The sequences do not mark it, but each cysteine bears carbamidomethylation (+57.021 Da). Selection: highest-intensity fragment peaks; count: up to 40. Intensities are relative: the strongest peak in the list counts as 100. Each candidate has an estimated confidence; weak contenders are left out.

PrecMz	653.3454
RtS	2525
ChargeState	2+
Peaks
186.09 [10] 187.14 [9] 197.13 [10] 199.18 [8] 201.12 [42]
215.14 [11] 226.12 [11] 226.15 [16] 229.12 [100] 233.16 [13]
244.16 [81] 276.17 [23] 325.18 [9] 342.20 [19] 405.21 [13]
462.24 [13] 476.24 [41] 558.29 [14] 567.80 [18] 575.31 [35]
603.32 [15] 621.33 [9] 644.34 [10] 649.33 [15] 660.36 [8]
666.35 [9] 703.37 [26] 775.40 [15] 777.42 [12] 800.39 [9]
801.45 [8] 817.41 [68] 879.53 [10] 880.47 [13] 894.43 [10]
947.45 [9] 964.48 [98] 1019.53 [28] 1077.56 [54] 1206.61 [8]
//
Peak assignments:
| m/z | ion |
|---|---|
| 276.17 | y2 |
| 405.21 | y3 |
| 476.24 | y4 |
| 575.31 | y5 |
| 703.37 | y6 |
| 817.41 | y7 |
| 964.48 | y8 |
| 1077.56 | y9 |
| 1206.61 | y10 |
| 229.12 | b2 |
| 342.20 | b3 |
| 603.32 | b5 |
| 558.29 | y5-NH3 |
| 800.39 | y7-NH3 |
| 947.45 | y8-NH3 |
| 201.12 | a2 |
| 644.34 | p-H2O^2 |
Peptide call: VEIFNQVAETR - very high, 99%
Mods: none
Elemental formula: C57H92N16O19
Error: +2.9 ppm
Matched intensity: 63%
Bond coverage: 9 of 10
Organism: Phaeodactylum tricornutum
Neutral mass: 1304.676 Da

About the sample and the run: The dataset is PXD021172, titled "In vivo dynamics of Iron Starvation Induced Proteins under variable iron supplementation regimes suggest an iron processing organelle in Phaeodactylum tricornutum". The sample under study is from Phaeodactylum tricornutum. Conditions of this sample: material: cells. Protein cleavage by trypsin. Spectra were acquired on Q Exactive Plus.